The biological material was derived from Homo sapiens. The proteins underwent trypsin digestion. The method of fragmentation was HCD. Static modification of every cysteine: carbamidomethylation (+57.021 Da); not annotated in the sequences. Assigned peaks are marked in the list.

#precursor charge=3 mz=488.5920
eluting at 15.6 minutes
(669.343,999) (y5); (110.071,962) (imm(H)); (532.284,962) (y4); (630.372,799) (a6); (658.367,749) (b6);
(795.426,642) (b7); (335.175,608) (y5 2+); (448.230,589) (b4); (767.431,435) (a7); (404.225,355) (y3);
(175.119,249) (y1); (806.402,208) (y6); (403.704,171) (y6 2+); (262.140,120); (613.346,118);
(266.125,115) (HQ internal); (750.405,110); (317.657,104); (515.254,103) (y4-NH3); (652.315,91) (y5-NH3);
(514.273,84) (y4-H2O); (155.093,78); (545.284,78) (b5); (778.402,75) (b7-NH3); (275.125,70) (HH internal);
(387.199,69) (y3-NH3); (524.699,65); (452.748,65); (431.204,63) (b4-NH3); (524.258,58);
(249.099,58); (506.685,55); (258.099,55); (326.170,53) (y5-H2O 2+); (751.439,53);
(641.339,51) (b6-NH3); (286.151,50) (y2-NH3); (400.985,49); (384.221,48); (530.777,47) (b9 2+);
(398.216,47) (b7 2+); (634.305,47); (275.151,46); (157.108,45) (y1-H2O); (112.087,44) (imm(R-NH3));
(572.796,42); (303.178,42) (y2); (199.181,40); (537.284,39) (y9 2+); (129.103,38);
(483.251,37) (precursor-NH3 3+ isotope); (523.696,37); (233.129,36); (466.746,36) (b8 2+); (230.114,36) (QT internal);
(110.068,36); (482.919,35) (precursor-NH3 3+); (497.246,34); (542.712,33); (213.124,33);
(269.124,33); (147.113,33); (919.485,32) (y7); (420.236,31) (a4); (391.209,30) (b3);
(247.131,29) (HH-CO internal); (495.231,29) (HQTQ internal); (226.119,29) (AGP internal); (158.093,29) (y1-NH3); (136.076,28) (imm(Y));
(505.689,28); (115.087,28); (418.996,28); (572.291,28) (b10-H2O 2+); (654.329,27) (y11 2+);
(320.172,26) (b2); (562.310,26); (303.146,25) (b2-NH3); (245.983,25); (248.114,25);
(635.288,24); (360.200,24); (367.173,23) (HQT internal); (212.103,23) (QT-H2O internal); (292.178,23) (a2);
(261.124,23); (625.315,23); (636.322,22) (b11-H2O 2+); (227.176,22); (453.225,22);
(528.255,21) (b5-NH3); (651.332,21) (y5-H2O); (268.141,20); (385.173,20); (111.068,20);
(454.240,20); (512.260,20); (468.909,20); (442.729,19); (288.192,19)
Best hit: RYAGPLHHQTQR (99%)
Mods: none | Calculated mass: 1462.7542 Da | Precursor error: -0.0 ppm | Protein: ELAV-like protein 3 (ELAVL3, Q14576) | Position in protein: 225-236 | Organism: Homo sapiens | Measured neutral mass: 1462.754 Da